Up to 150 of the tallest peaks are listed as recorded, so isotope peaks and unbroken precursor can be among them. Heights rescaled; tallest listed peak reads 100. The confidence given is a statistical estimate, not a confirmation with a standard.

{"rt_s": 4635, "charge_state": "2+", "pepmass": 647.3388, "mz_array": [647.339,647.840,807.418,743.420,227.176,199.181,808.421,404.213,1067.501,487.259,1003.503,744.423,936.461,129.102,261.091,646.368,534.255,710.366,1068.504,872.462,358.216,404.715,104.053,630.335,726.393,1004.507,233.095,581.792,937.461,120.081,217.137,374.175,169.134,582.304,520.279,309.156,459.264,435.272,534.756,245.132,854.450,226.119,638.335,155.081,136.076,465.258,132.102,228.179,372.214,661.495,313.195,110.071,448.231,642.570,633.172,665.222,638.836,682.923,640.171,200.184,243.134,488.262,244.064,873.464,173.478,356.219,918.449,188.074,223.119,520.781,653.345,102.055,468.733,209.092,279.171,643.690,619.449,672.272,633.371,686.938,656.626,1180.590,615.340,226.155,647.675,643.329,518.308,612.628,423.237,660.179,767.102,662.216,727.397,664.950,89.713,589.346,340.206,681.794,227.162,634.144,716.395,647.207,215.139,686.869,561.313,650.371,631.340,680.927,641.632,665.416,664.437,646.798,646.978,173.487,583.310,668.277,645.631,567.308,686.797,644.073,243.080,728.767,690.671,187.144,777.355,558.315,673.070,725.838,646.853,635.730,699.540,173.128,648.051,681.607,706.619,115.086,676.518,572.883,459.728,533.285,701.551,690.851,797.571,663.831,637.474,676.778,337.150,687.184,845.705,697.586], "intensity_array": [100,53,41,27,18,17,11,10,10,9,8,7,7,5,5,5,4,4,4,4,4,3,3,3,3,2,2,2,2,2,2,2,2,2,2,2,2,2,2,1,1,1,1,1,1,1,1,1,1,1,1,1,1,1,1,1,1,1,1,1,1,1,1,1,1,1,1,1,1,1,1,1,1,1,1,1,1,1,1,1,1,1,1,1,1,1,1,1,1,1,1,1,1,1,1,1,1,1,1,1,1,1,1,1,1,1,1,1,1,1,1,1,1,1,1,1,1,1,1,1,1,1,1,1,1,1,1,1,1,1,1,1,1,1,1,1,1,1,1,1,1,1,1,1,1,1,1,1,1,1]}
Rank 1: LLMEPGAM(ox)RFL
Probability correct: 0.99
Calculated monoisotopic mass: 1292.6621 Da; Mass error: +0.7 ppm; Bonds covered: 10 of 10; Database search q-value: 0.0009; Protein: Protein mono-ADP-ribosyltransferase PARP10 (PARP10, Q53GL7)
Peak labels: 102.055 = immonium E | 104.053 = immonium M | 120.081 = immonium F | 132.102 = y1 | 155.081 = int(PG) | 199.181 = a2 | 200.184 = a2+i | 217.137 = int(LM-28) | 226.119 = int(PGA) | 227.176 = b2 | 228.179 = b2+i | 233.095 = int(ME-28) | 243.080 = int(ME-18) | 245.132 = int(LM) | 261.091 = int(ME) | 279.171 = y2 | 340.206 = b3-18 | 358.216 = b3 | 372.214 = y7-64^2 | 374.175 = int(LME) | 404.213 = y7^2 | 404.715 = y7^2+i | 435.272 = y3 | 459.264 = a4 | 459.728 = y8-18^2 | 468.733 = y8^2 | 487.259 = b4 | 488.262 = b4+i | 518.308 = y4-64 | 534.255 = y9^2 | 534.756 = y9^2+i | 581.792 = b10^2 | 582.304 = y4 | 583.310 = y4+i | 589.346 = y5-64 | 615.340 = p-64^2 | 638.335 = p-18^2 | 638.836 = p-18^2+i | 646.368 = y6-64 | 647.339 = p^2 | 647.840 = p^2+i | 653.345 = y5 | 710.366 = y6 | 743.420 = y7-64 | 744.423 = y7-64+i | 807.418 = y7 | 808.421 = y7+i | 872.462 = y8-64 | 873.464 = y8-64+i | 918.449 = y8-18 | 936.461 = y8 | 937.461 = y8+i | 1003.503 = y9-64 | 1004.507 = y9-64+i | 1067.501 = y9 | 1068.504 = y9+i | 1180.590 = y10

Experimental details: This sample is of Homo sapiens origin. Sample details: run type: fraction series; strain: SK-N-MC expressing HLA-A*02:01; material: cells; health: Ewing sarcoma; treatment: interferon gamma; dose: 100 IU/mL; time: 24 h; extract: HLA class I peptides (bb7.2 immunoprecipitation); fraction: 9. No digest: the peptides were measured without adding a protease. The measurements used Orbitrap Fusion as the mass spectrometer and HCD for fragmentation.